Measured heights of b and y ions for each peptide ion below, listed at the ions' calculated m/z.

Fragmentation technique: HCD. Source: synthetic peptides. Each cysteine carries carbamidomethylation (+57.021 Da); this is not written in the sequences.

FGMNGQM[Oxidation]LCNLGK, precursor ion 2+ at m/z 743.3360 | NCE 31
[
147.113,"21.26" y1
204.134,"100.00" y2
205.097,"50.15" b2
317.218,"43.82" y3
336.138,"15.39" b3
431.261,"38.01" y4
450.181,"15.31" b4
507.202,"10.13" b5
575.771,"8.05" y10 2+
591.292,"77.34" y5
635.261,"6.47" b6
641.291,"6.79" y11 2+
704.376,"82.37" y6
782.296,"6.13" b7
851.411,"49.37" y7
895.380,"5.29" b8
979.470,"13.96" y8
1036.491,"52.98" y9
1055.411,"5.01" b9
1150.534,"34.72" y10
1281.575,"5.25" y11
1338.596,"6.40" y12
]

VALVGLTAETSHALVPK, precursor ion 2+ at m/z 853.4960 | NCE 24
[
147.113,"1.23" y1
171.113,"7.09" b2
244.166,"100.00" y2
284.197,"29.17" b3
343.234,"15.47" y3
383.265,"13.00" b4
440.287,"10.57" b5
527.355,"4.53" y5
553.371,"11.75" b6
577.314,"2.13" y11 2+
625.841,"4.18" b13 2+
654.419,"6.57" b7
662.367,"16.93" y13 2+
664.414,"3.35" y6
711.901,"24.60" y14 2+
725.456,"2.91" b8
751.446,"6.39" y7
768.443,"17.44" y15 2+
803.962,"3.82" y16 2+
852.494,"10.30" y8
955.546,"2.79" b10
981.536,"19.36" y9
1052.573,"28.22" y10
1153.621,"38.77" y11
1179.637,"5.56" b12
1250.674,"5.68" b13
1266.705,"10.69" y12
1323.727,"47.14" y13
1363.758,"20.36" b14
1422.795,"5.92" y14
1462.826,"87.50" b15
]

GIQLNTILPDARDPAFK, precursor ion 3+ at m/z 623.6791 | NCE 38
[
147.113,"31.79" y1
171.113,"50.10" b2
183.113,"3.65" y3 2+
294.181,"50.00" y2
299.171,"69.53" b3
365.218,"8.94" y3
402.722,"41.19" y7 2+
412.255,"3.45" b4
460.235,"1.26" y8 2+
462.271,"100.00" y4
508.762,"42.60" y9 2+
526.298,"1.20" b5
565.304,"20.43" y10 2+
577.298,"2.39" y5
621.846,"4.31" y11 2+
672.370,"5.36" y12 2+
729.391,"4.09" y13 2+
733.399,"2.62" y6
785.933,"1.29" y14 2+
804.436,"58.84" y7
919.463,"8.09" y8
1016.516,"97.22" y9
1129.600,"34.35" y10
1136.631,"1.09" b11
1242.684,"7.48" y11
1343.732,"3.98" y12
1457.775,"3.63" y13
]

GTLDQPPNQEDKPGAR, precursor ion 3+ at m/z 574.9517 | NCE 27
[
159.076,"3.25" b2
175.119,"0.34" y1
200.619,"0.09" y4 2+
264.666,"0.19" y5 2+
272.160,"1.03" b3
303.178,"0.08" y3
322.180,"0.26" y6 2+
386.701,"0.28" y7 2+
387.187,"3.87" b4
400.230,"2.17" y4
450.730,"0.25" y8 2+
507.752,"0.94" y9 2+
515.246,"3.40" b5
528.325,"2.55" y5
556.278,"7.89" y10 2+
604.805,"100.00" y11 2+
612.299,"0.27" b6
643.352,"0.52" y6
668.834,"4.75" y12 2+
726.347,"16.88" y13 2+
772.395,"0.43" y7
774.868,"0.46" b15 2+
782.889,"5.96" y14 2+
900.453,"0.26" y8
1014.496,"0.22" y9
1111.549,"0.99" y10
1208.602,"0.79" y11
]

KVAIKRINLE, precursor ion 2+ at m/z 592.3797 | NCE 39
[
148.060,"9.55" y1
228.171,"6.05" b2
261.145,"4.73" y2
299.208,"4.80" b3
375.187,"0.73" y3
386.737,"1.20" y6 2+
412.292,"1.57" b4
443.279,"3.10" y7 2+
462.311,"4.70" b8 2+
478.798,"7.37" y8 2+
518.853,"1.51" b9 2+
528.332,"4.11" y9 2+
540.387,"1.28" b5
644.373,"11.23" y5
772.468,"31.14" y6
885.552,"22.18" y7
923.615,"2.30" b8
956.589,"100.00" y8
1055.657,"32.97" y9
]

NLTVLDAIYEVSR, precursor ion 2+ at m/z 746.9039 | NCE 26
[
175.119,"2.80" y1
228.134,"41.94" b2
262.151,"8.07" y2
329.182,"19.12" b3
361.219,"6.04" y3
428.250,"9.27" b4
490.262,"10.76" y4
541.334,"3.18" b5
633.340,"3.07" y11 2+
653.325,"29.52" y5
656.361,"3.77" b6
727.398,"3.79" b7
766.409,"21.69" y6
837.446,"32.06" y7
952.473,"64.75" y8
1065.557,"100.00" y9
1164.626,"51.32" y10
1265.674,"66.99" y11
]

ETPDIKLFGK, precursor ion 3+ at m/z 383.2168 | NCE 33
[
147.113,"33.69" y1
204.134,"74.17" y2
231.098,"7.51" b2
232.647,"2.57" y4 2+
296.694,"8.12" y5 2+
351.203,"100.00" y3
353.237,"27.37" y6 2+
410.750,"25.88" y7 2+
459.276,"66.55" y8 2+
464.287,"88.72" y4
592.382,"75.93" y5
705.466,"43.85" y6
820.493,"62.11" y7
]

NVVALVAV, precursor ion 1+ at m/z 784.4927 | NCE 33
[
118.086,"0.51" y1
189.123,"2.99" y2
214.119,"53.22" b2
288.192,"1.67" y3
313.187,"68.60" b3
384.224,"100.00" b4
497.308,"41.28" b5
596.377,"8.65" b6
667.414,"1.89" b7
]

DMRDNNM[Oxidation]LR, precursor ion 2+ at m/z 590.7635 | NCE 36
[
175.119,"96.09" y1
288.203,"15.27" y2
373.648,"11.22" b6 2+
403.176,"13.94" b3
518.203,"29.49" b4
533.250,"100.00" y8 2+
746.289,"28.66" b6
778.351,"10.28" y6
]

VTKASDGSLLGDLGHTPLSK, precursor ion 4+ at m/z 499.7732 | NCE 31
[
147.113,"22.77" y1
201.123,"15.87" b2
228.134,"2.21" y6 3+
234.145,"14.15" y2
341.698,"7.03" y6 2+
370.208,"7.07" y7 2+
379.880,"4.73" y11 3+
426.751,"17.31" y8 2+
444.282,"25.37" y4
484.264,"12.30" y9 2+
512.775,"100.00" y10 2+
545.329,"11.82" y5
569.317,"74.76" y11 2+
572.796,"2.17" b12 2+
588.316,"2.76" b18 3+
599.323,"10.71" y18 3+
602.314,"6.41" b6
625.859,"10.56" y12 2+
633.006,"12.04" y19 3+
659.336,"10.72" b7
669.375,"3.09" y13 2+
682.388,"8.71" y6
739.410,"20.17" y7
746.368,"23.49" b8
798.915,"3.46" y16 2+
825.428,"5.15" b17 2+
834.434,"6.58" y17 2+
852.494,"5.02" y8
859.452,"12.79" b9
1024.542,"7.09" y10
]

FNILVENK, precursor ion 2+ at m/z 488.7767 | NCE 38
[
147.113,"57.18" y1
261.156,"66.46" y2
262.119,"89.21" b2
390.198,"27.56" y3
489.267,"100.00" y4
602.351,"36.30" y5
715.435,"13.32" y6
]

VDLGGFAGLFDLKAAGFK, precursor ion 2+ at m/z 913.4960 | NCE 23
[
147.113,"2.18" y1
294.181,"3.77" y2
328.187,"3.76" b3
351.203,"7.18" y3
385.208,"1.30" b4
422.240,"5.23" y4
442.230,"1.80" b5
493.277,"8.71" y5
589.298,"11.82" b6
619.351,"1.12" y12 2+
621.372,"4.86" y6
660.335,"14.47" b7
667.361,"1.75" b13 2+
692.885,"7.42" y13 2+
717.357,"3.78" b8
721.396,"8.42" y14 2+
734.456,"13.09" y7
749.906,"24.01" y15 2+
806.448,"100.00" y16 2+
830.441,"9.98" b9
840.443,"3.65" b17 2+
849.483,"11.42" y8
863.962,"7.90" y17 2+
977.509,"4.09" b10
996.551,"21.20" y9
1092.536,"7.45" b11
1109.635,"5.57" y10
1166.657,"33.03" y11
1205.620,"1.25" b12
1237.694,"22.24" y12
1333.715,"1.72" b13
1384.762,"4.47" y13
1441.784,"3.63" y14
1475.789,"2.11" b15
1498.805,"4.79" y15
]

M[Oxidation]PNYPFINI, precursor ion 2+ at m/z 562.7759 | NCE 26
[
132.102,"35.57" y1
246.145,"59.67" y2
522.202,"38.09" b4
619.254,"11.88" b5
766.323,"100.00" b6
879.407,"58.06" b7
993.450,"27.71" b8
]